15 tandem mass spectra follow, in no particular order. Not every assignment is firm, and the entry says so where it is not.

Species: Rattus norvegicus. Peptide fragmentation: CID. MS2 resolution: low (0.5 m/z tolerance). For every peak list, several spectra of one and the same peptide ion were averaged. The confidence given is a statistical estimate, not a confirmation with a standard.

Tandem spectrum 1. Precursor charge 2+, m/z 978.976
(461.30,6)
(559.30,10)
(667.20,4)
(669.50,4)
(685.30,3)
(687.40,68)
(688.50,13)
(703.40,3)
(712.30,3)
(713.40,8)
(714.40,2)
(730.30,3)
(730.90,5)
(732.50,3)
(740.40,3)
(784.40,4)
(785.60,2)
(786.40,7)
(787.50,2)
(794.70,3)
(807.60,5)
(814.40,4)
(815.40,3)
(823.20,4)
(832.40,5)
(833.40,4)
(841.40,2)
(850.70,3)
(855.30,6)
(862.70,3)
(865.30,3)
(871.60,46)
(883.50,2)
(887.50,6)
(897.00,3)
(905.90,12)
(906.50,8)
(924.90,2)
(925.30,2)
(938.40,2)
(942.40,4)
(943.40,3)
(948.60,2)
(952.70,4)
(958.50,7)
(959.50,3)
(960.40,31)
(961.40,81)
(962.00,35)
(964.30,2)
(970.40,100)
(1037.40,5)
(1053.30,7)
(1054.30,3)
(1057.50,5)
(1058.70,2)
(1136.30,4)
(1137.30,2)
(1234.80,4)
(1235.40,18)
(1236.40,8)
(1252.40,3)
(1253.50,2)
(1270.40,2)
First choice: QSPGPC(cam)GSEVATVPETGRK
Confidence: 99%
Protein: Alpha-1-inhibitor 3 (A1i3, P14046)
Position in protein: 881-899
Fragment ions: {"461.30": "y4", "687.40": "y6", "786.40": "y7", "887.50": "y8", "958.50": "y9", "1057.50": "y10", "871.60": "y17^2", "667.20": "b7-NH3", "883.50": "b9-NH3", "905.90": "b18^2 or y18-H2O^2", "970.40": "parent-H2O^2", "688.50": "y6 iso1", "787.50": "y7 iso1", "959.50": "y9 iso1", "1058.70": "y10 iso1"}

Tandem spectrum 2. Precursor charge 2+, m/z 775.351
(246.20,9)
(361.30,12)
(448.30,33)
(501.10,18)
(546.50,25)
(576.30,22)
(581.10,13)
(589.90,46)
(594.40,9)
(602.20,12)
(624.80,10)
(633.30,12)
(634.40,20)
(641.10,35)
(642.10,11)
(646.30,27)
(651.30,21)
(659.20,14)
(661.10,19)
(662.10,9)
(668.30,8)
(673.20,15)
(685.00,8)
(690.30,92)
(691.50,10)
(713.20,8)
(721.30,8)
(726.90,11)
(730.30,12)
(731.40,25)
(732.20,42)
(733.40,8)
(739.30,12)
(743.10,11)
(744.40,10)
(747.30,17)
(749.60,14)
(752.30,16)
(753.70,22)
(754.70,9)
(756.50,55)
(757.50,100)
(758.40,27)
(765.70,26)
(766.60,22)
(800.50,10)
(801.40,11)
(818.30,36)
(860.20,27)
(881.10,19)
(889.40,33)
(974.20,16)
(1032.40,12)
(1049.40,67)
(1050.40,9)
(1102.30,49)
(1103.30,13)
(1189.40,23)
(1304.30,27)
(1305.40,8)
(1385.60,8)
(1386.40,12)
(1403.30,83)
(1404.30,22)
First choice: Q(pyro)FLEC(cam)AQNQSDVK
Confidence: 99%
Fragment ions: {"246.20": "y2", "361.30": "y3", "448.30": "y4", "576.30": "y5", "690.30": "y6", "818.30": "y7", "889.40": "y8", "1049.40": "y9", "589.90": "y10^2", "646.30": "y11^2", "501.10": "b4", "661.10": "b5", "732.20": "b6", "860.20": "b7", "974.20": "b8", "1102.30": "b9", "1189.40": "b10", "1304.30": "b11", "1403.30": "b12", "673.20": "y6-NH3", "1032.40": "y9-NH3", "1385.60": "b12-H2O", "1386.40": "b12-NH3", "633.30": "a5", "662.10": "b5 iso1", "1050.40": "y9 iso1", "1103.30": "b9 iso1", "1305.40": "b11 iso1", "1404.30": "b12 iso1"}

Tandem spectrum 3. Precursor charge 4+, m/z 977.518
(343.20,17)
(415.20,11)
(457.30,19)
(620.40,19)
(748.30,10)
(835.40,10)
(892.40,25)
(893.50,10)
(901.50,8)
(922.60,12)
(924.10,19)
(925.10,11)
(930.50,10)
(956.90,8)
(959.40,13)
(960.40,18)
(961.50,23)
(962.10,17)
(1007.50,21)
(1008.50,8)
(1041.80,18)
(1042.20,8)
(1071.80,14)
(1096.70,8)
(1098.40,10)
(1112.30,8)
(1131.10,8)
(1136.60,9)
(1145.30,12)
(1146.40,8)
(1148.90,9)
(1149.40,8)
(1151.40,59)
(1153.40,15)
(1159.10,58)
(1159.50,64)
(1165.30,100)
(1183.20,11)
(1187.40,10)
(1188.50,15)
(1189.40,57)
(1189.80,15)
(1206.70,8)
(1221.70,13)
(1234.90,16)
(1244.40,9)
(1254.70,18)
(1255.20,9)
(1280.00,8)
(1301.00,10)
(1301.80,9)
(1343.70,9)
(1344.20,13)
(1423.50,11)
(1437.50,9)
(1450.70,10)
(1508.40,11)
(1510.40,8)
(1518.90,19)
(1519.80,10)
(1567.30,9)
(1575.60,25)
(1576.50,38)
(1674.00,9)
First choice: STLIPVLSSVQNLAHPPEVVLTDFQTLDGSQYNPVK
Confidence: 90%
Fragment ions: {"343.20": "y3", "457.30": "y4", "620.40": "y5", "748.30": "y6", "835.40": "y7", "892.40": "y8", "1007.50": "y9", "415.20": "b4", "1041.80": "b20^2", "1098.40": "b21^2", "1148.90": "b22^2", "1280.00": "b24^2", "1344.20": "b25^2", "1450.70": "b27^2", "1508.40": "b28^2", "1159.10": "y32-H2O^3", "1165.30": "y32^3 or y21-H2O^2", "1221.70": "y11 or b12-H2O", "893.50": "y8 iso1", "1008.50": "y9 iso1"}

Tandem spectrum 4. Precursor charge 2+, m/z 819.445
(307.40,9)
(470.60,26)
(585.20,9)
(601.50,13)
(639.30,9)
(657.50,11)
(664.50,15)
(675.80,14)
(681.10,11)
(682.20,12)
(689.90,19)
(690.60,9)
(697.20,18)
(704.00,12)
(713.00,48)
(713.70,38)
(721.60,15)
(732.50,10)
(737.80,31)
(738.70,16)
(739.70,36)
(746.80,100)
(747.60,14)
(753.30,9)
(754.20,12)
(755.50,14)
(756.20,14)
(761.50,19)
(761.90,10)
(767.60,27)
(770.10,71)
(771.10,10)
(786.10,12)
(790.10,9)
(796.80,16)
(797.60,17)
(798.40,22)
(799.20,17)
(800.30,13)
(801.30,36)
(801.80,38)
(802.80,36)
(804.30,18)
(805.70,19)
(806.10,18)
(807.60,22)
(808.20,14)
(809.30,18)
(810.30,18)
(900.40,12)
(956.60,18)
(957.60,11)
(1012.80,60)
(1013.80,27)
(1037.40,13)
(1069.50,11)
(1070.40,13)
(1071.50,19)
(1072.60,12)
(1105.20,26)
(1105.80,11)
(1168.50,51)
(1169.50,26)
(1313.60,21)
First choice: VPQNKDFAHMPLLK
Confidence: 99%
Protein: Sterol 26-hydroxylase, mitochondrial (Cyp27a1, P17178)
Position in protein: 376-389
Fragment ions: {"809.30": "y7", "956.60": "y8", "1071.50": "y9", "1313.60": "y11", "657.50": "y11^2", "770.10": "y13^2", "682.20": "b6", "900.40": "b8", "1037.40": "b9", "1168.50": "b10", "746.80": "b13^2", "957.60": "y8 iso1", "1072.60": "y9 iso1", "1169.50": "b10 iso1"}

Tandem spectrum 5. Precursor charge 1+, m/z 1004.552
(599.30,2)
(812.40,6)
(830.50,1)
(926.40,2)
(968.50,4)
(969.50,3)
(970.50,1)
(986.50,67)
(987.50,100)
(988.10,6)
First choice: QIFLGGVDR
Confidence: 60%
Other possibilities: none of these, probability 40%
Fragment ions: {"812.40": "b8-H2O", "986.50": "parent-H2O", "987.50": "parent-NH3"}

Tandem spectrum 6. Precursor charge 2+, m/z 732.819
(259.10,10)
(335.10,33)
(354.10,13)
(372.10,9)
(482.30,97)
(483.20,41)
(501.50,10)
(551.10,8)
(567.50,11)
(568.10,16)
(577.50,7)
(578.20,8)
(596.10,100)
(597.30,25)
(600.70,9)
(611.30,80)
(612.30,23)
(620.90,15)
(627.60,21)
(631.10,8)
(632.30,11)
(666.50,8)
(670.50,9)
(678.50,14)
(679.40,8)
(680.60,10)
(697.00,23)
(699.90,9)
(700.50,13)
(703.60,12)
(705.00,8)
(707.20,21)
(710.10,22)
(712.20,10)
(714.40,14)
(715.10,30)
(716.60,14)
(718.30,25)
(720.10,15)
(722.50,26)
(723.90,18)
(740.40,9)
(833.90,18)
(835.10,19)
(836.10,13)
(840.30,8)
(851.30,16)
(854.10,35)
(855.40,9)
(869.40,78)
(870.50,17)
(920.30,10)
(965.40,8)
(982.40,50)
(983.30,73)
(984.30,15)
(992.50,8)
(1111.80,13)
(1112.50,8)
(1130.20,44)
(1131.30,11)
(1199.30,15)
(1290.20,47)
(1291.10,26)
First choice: Q(pyro)LEELEEEFC(cam)R
Confidence: 99%
Protein: Rho guanine nucleotide exchange factor 1 (Arhgef1, Q9Z1I6)
Position in protein: 881-891
Fragment ions: {"335.10": "y2", "482.30": "y3", "611.30": "y4", "740.40": "y5", "869.40": "y6", "982.40": "y7", "620.90": "y9^2", "354.10": "b3", "596.10": "b5", "854.10": "b7", "983.30": "b8", "1130.20": "b9", "851.30": "y6-H2O", "578.20": "b5-H2O", "707.20": "b6-H2O", "1112.50": "b9-H2O", "965.40": "b8-H2O or y7-NH3", "723.90": "parent-H2O^2", "612.30": "y4 iso1", "870.50": "y6 iso1", "984.30": "b8 iso1", "1131.30": "b9 iso1"}

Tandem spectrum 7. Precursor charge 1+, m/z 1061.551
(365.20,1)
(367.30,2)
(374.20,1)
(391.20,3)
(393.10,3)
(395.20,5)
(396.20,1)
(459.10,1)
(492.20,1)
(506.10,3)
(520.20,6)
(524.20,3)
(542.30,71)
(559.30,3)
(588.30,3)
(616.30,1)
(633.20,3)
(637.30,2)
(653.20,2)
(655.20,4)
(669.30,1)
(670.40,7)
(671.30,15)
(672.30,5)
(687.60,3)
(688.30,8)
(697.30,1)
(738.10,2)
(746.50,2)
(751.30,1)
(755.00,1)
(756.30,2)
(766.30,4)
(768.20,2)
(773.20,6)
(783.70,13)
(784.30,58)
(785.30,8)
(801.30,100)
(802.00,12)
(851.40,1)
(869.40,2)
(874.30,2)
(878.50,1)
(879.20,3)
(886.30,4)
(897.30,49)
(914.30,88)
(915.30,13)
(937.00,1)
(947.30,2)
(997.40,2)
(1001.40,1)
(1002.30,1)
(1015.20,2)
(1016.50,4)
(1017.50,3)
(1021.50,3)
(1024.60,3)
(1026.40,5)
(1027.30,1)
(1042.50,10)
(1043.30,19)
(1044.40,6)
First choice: NYLEPAILE
Confidence: 99%
Fragment ions: {"542.30": "y5", "671.30": "y6", "784.30": "y7", "688.30": "b6", "801.30": "b7", "914.30": "b8", "672.30": "y6 iso1", "785.30": "y7 iso1", "915.30": "b8 iso1"}

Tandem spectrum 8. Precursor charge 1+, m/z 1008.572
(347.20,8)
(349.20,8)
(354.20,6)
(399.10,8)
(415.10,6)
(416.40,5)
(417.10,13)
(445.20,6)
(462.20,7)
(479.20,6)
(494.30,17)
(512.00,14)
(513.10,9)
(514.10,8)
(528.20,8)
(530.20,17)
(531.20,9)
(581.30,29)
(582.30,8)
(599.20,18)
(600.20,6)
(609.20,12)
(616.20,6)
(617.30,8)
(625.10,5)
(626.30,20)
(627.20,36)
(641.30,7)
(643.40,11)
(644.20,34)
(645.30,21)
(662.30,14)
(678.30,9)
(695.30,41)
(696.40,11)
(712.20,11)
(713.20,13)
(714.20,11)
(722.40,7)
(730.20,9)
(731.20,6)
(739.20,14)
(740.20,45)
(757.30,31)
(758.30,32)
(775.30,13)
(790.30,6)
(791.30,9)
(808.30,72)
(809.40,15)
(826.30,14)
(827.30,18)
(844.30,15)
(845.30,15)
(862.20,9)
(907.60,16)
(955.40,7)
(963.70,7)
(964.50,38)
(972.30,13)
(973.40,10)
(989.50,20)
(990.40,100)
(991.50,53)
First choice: TVLNSFLSK
Confidence: 99%
Protein: ATP synthase peripheral stalk subunit OSCP, mitochondrial (Atp5po, Q06647)
Position in protein: 159-167
Fragment ions: {"494.30": "y4", "581.30": "y5", "695.30": "y6", "808.30": "y7", "662.30": "b6", "678.30": "y6-NH3", "644.20": "b6-H2O", "757.30": "b7-H2O", "990.40": "parent-H2O", "582.30": "y5 iso1", "696.40": "y6 iso1", "809.40": "y7 iso1"}

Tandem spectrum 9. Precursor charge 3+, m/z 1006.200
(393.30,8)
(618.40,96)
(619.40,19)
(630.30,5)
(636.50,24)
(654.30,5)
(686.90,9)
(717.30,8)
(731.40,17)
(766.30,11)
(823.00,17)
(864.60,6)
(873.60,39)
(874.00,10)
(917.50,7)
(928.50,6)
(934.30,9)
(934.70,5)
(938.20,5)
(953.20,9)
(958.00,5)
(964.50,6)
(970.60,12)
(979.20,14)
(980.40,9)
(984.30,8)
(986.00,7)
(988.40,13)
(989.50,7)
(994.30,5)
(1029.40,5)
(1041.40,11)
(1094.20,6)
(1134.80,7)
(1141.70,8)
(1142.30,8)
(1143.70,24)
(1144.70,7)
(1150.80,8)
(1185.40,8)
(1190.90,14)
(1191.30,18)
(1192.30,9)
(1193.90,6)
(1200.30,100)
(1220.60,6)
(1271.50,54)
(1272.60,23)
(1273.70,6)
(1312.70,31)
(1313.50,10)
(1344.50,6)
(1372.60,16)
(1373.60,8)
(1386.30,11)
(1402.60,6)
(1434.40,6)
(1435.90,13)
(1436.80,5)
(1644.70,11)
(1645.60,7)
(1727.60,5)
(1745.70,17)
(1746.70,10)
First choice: VVLSC(cam)ASPQVTFLELTPQEWLPGAFVK
Confidence: 90%
Protein: Pyridine nucleotide-disulfide oxidoreductase domain-containing protein 2 (Pyroxd2, Q68FT3)
Position in protein: 337-363
Fragment ions: {"393.30": "y3", "618.40": "y6", "731.40": "y7", "917.50": "y8", "1271.50": "y11", "636.50": "y11^2", "1372.60": "y12", "686.90": "y12^2", "938.20": "y16^2", "988.40": "y17^2", "1150.80": "y20^2", "1193.90": "y21^2", "630.30": "b6", "717.30": "b7", "1041.40": "b10", "1402.60": "b13", "766.30": "b14^2", "1644.70": "b15", "823.00": "b15^2", "1745.70": "b16", "873.60": "b16^2", "986.00": "b18^2", "1143.70": "b20^2", "1200.30": "b21^2", "1312.70": "b24^2", "1386.30": "b25^2", "1435.90": "b26^2", "1141.70": "y20-H2O^2", "1220.60": "y22-H2O^2", "1191.30": "b21-H2O^2", "1142.30": "b11 or y20-NH3^2", "619.40": "y6 iso1", "1272.60": "y11 iso1", "1373.60": "y12 iso1", "1645.60": "b15 iso1", "1746.70": "b16 iso1"}

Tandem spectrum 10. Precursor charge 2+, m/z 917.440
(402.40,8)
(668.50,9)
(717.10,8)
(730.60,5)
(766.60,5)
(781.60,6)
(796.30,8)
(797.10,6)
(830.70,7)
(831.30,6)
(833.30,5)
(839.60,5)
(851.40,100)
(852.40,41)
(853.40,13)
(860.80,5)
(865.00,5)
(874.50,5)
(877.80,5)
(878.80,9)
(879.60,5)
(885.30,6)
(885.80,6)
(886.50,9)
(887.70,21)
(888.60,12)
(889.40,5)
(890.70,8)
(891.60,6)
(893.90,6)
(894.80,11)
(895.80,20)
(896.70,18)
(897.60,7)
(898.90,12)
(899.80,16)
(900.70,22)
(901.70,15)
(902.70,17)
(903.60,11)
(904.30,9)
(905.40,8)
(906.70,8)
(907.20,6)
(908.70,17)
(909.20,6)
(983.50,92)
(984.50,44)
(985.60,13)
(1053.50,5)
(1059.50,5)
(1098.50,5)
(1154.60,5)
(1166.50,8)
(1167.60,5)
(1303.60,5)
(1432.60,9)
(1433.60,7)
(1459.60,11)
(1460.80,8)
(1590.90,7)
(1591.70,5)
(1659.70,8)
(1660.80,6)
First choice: SRMPYTDAMIHEVQR
Confidence: 99%
Fragment ions: {"402.40": "y3", "668.50": "y5", "781.60": "y6", "983.50": "y8", "1098.50": "y9", "1459.60": "y12", "851.40": "b7", "1053.50": "b9", "1166.50": "b10", "1303.60": "b11", "1432.60": "b12", "1659.70": "b14", "865.00": "y14-H2O^2", "833.30": "b7-H2O", "904.30": "b8-H2O", "908.70": "parent-H2O^2", "852.40": "b7 iso1", "984.50": "y8 iso1", "1167.60": "b10 iso1", "1433.60": "b12 iso1", "1660.80": "b14 iso1"}

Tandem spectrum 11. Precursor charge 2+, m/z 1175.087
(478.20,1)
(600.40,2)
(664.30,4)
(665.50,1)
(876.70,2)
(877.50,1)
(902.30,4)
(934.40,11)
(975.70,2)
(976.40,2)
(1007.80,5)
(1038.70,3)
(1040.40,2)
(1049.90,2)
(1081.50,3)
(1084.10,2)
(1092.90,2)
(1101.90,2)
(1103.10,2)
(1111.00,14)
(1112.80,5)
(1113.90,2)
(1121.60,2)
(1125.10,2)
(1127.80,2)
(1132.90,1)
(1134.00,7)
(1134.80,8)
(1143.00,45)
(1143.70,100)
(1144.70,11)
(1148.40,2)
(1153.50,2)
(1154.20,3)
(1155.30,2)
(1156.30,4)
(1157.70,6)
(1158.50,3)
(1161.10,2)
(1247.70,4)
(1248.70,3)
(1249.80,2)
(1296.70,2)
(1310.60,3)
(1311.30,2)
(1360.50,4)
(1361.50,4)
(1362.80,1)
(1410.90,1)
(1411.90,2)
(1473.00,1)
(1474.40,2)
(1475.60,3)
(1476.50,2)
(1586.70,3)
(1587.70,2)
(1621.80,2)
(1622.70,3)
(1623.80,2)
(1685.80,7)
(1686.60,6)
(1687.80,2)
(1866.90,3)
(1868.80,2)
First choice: TSM(ox)FPFFDIAHYLVSVM(ox)ALK
Confidence: 90%
Protein: Trimeric intracellular cation channel type B (Tmem38b, Q68FV1)
Position in protein: 15-34
Fragment ions: {"478.20": "y4", "664.30": "y6", "1247.70": "y11", "1360.50": "y12", "1475.60": "y13", "1622.70": "y14", "1866.90": "y16", "934.40": "y16^2", "1310.60": "b11", "1586.70": "b13", "1685.80": "b14", "1248.70": "y11 iso1", "1361.50": "y12 iso1", "1476.50": "y13 iso1", "1587.70": "b13 iso1", "1623.80": "y14 iso1"}

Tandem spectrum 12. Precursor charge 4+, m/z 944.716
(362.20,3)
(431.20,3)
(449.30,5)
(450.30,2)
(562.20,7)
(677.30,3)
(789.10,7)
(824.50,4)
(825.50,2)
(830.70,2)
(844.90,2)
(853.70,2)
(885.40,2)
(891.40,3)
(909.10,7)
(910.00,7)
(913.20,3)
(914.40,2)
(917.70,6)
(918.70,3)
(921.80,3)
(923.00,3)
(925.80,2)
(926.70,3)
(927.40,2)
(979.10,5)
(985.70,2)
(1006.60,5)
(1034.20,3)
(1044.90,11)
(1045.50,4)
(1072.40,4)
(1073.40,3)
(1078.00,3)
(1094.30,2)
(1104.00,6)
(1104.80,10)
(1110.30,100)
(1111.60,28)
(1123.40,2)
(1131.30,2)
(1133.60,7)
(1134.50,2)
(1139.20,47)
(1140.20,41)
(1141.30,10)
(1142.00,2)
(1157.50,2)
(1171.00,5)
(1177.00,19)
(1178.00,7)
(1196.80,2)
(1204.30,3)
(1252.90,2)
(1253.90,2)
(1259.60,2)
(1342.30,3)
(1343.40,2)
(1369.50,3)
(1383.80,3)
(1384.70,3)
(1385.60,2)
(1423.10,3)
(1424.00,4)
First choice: Q(pyro)HLSPVNTAYFQKPLLLHQGHMEWLFDSEGNR
Confidence: 99%
Protein: Alanine--glyoxylate aminotransferase 2, mitochondrial (Agxt2, Q64565)
Position in protein: 70-101
Fragment ions: {"677.30": "y6", "824.50": "y7", "1383.80": "y11", "1204.30": "y20^2", "1044.90": "y26^3", "1110.30": "y28^3", "1139.20": "y29^3", "1177.00": "y30^3", "362.20": "b3", "449.30": "b4", "825.50": "y7 iso1", "1384.70": "y11 iso1"}

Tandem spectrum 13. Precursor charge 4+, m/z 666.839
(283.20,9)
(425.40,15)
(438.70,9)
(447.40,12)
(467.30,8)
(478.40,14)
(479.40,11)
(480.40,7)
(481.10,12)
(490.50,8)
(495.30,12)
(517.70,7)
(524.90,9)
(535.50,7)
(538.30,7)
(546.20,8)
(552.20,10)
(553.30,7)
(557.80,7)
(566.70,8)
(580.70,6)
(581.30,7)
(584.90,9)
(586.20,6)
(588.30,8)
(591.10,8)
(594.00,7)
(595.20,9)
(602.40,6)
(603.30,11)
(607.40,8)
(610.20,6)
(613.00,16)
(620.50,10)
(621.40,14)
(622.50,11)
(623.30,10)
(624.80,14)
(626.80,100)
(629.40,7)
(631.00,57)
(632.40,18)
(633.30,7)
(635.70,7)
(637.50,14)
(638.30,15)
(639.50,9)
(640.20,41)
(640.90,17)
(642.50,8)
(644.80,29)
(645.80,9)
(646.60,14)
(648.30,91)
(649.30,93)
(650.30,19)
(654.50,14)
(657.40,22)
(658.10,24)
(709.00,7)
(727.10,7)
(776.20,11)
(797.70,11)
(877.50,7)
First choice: SHSSPASLQLGTGAGAAGGPAQQHAHLR
Confidence: 90%
Fragment ions: {"425.40": "y3", "557.80": "y10^2", "657.40": "y13^2", "648.30": "b14^2", "776.20": "b18^2"}

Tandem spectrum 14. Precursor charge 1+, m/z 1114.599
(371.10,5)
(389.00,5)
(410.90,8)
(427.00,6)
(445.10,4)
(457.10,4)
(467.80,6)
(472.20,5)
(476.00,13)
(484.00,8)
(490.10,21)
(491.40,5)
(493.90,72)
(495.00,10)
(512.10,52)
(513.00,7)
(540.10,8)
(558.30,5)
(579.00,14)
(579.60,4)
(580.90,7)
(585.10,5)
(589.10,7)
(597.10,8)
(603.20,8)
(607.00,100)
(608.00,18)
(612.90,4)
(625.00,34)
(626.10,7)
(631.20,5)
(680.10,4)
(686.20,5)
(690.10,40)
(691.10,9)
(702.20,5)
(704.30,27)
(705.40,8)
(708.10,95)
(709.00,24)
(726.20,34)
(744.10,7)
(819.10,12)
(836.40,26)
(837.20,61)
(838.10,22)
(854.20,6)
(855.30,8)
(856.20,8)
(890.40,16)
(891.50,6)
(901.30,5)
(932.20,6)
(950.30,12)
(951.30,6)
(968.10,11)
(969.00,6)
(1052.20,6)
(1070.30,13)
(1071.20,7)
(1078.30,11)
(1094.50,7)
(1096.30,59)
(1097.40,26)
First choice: Q(pyro)LGETLTELK
Confidence: 99%
Protein: SRC kinase signaling inhibitor 1 (Srcin1, Q9QXY2)
Position in protein: 802-811
Fragment ions: {"490.10": "y4", "704.30": "y6", "890.40": "y8", "512.10": "b5", "726.20": "b7", "855.30": "b8", "708.10": "b7-H2O", "837.20": "b8-H2O", "950.30": "b9-H2O", "484.00": "a5", "1096.30": "parent-H2O", "513.00": "b5 iso1", "705.40": "y6 iso1", "709.00": "b7-H2O iso1", "838.10": "b8-H2O iso1", "891.50": "y8 iso1", "951.30": "b9-H2O iso1"}

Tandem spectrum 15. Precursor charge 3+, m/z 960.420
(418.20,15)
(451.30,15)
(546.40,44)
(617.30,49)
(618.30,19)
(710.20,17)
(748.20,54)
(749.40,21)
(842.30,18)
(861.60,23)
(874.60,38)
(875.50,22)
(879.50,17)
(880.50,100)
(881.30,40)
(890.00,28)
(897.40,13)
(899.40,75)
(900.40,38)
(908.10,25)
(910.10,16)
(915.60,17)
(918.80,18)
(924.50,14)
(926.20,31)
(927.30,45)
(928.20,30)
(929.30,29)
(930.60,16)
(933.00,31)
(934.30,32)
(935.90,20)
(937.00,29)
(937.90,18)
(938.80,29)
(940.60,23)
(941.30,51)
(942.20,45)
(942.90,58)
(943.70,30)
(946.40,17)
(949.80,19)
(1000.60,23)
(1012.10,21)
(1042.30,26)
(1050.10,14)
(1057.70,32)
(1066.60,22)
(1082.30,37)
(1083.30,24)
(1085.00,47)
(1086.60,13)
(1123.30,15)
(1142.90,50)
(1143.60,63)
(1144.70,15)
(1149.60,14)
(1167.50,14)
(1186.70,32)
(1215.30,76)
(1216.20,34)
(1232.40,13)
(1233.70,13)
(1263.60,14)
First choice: Q(pyro)EPLGSDSEGVNC(cam)LAYDEAIMAQQDR
Confidence: 99%
Protein: Ubiquitin thioesterase OTUB1 (Otub1, B2RYG6)
Position in protein: 11-36
Fragment ions: {"418.20": "y3", "546.40": "y4", "617.30": "y5", "748.20": "y6", "842.30": "y14^2", "899.40": "y15^2", "1042.30": "y18^2", "1142.90": "y20^2", "1186.70": "y21^2", "1215.30": "y22^2", "451.30": "b4", "710.20": "b7", "926.20": "b9", "1082.30": "b11", "910.10": "b17^2", "1066.60": "b20^2", "1167.50": "b22^2", "618.30": "y5 iso1", "1083.30": "b11 iso1"}